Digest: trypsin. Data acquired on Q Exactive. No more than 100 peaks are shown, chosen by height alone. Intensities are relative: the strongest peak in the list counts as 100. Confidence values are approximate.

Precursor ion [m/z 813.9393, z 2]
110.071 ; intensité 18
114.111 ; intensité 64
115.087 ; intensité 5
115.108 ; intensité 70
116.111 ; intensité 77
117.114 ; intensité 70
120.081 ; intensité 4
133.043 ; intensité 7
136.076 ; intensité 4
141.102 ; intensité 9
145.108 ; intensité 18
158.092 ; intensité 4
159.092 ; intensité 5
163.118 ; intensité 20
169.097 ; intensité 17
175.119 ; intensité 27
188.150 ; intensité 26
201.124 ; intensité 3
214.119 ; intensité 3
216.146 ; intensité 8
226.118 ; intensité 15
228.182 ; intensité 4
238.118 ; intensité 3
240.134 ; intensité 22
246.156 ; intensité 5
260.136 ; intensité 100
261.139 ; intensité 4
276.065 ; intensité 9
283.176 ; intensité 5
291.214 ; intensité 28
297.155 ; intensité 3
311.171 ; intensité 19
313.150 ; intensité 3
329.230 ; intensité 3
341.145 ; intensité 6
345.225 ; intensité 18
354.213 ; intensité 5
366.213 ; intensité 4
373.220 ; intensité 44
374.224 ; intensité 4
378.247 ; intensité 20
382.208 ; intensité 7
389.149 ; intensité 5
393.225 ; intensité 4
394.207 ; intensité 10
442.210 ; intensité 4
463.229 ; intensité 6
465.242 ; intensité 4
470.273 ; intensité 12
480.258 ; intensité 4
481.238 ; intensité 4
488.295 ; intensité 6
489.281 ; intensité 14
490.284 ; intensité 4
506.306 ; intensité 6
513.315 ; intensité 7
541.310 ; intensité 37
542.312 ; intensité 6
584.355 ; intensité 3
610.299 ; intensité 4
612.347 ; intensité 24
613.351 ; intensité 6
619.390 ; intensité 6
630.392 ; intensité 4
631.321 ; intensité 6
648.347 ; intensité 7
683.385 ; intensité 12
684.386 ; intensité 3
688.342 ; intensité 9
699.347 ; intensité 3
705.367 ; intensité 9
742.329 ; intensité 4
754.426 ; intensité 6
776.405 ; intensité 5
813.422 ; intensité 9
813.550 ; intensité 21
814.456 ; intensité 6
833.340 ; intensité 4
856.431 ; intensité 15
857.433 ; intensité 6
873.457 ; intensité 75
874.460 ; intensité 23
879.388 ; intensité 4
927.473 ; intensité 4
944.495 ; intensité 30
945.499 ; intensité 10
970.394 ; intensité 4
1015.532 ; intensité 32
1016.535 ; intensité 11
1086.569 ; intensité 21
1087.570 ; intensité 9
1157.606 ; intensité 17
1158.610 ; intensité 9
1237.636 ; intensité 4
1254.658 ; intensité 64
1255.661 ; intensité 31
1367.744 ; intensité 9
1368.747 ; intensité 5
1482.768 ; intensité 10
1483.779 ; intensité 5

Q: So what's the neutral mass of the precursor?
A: That works out to 1625.864 Da: (m/z − 1.00728) × 2.

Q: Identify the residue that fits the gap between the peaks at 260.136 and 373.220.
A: With a residue mass of 113.084, leucine or isoleucine (L/I) matches the gap of 113.084.

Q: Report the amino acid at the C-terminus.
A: R = arginine.

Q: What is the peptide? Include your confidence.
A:
1. [iTRAQ4plex]-DLPAAAAPAGPASFAR, 0.99

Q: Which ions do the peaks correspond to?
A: y1 175.119, y2 246.156, y3 393.225, y4 480.258, y6 648.347, y7 705.367, y8 776.405, y9 873.457, y10 944.495, y11 1015.532, y12 1086.569, y13 1157.606, y14 1254.658, y15 1367.744, b1 260.136, b2 373.220, b3 470.273, b4 541.310, b5 612.347, b6 683.385, b7 754.426, y1-NH3 158.092, y4-NH3 463.229, y6-NH3 631.321, y7-NH3 688.342, y9-NH3 856.431, y10-NH3 927.473, y14-NH3 1237.636, a2 345.225, a4 513.315, a5 584.355, int(PA-CO) 141.102, int(PA) 169.097, int(AAA) 214.119, int(PAG) 226.118, int(PAA) 240.134, int(APAG) 297.155, int(PAAA) 311.171, int(GPAS) 313.150, int(PAAAA) 382.208, int(PAGPA) 394.207, int(PAGPAS) 481.238, F immonium 120.081, whole tag 145.108, tag reporter 114.111, tag reporter 115.108, tag reporter 116.111, tag reporter 117.114, b1 isotope 261.139, b2 isotope 374.224, b4 isotope 542.312, b5 isotope 613.351, b6 isotope 684.386, y9-NH3 isotope 857.433, y9 isotope 874.460, y10 isotope 945.499, y11 isotope 1016.535, y12 isotope 1087.570, y13 isotope 1158.610, y14 isotope 1255.661, y15 isotope 1368.747

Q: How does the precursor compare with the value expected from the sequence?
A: The theoretical m/z is 813.9396, which gives an error of -0.4 ppm.